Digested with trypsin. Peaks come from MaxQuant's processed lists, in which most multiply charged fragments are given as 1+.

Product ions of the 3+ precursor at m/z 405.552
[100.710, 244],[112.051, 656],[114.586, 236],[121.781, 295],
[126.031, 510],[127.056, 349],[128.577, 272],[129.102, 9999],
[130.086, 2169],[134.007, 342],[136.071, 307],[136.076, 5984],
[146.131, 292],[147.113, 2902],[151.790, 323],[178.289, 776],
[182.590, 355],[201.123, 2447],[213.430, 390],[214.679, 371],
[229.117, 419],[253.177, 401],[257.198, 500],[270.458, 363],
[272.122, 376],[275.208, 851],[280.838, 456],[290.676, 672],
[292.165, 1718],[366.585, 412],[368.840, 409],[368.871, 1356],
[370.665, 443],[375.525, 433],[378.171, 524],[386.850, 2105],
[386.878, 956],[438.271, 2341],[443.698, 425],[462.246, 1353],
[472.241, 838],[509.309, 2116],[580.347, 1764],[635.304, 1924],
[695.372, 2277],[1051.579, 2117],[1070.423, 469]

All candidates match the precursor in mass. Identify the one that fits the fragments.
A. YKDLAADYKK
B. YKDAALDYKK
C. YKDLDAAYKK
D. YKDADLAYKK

C, sequence YKDLDAAYKK. Matched b and y fragment ions: 7 for A, 6 for B, 11 for C and 7 for D.

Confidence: 99%
Annotated peaks: y1-H2O (129.102) | immonium Y (136.076) | y1 (147.113) | int DL-CO (201.123) | y3 (438.271) | y6 (695.372) | y1-NH3 (130.086) | y9 (1051.579) | y4 (509.309) | b5 (635.304) | y5 (580.347) | b2 (292.165) | y8 2+ (462.246) | y2 (275.208) | int KDLD (472.241) | y5 2+ (290.676) | y2-H2O (257.198) | int DL (229.117)